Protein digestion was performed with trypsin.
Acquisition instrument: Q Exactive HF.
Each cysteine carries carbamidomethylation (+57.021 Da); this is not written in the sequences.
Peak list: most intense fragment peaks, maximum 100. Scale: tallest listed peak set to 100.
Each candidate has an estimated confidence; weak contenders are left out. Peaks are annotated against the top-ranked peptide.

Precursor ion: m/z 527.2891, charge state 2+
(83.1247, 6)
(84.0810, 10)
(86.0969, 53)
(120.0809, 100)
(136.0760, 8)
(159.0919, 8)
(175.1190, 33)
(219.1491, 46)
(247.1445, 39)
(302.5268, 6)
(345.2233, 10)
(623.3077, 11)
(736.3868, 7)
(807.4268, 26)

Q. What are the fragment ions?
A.
- 175.1190: y1+
- 345.2233: y3+
- 623.3077: y5+
- 736.3868: y6+
- 807.4268: y7+
- 247.1445: b2+
- 219.1491: a2+
- 86.0969: immonium L/I
- 120.0809: immonium F
- 136.0760: immonium Y

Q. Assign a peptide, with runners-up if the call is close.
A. VFALYDAVR, probability 0.99

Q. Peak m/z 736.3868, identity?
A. m/z 736.3868, ion y6+, the last 6 residues (LYDAVR), charge 1+.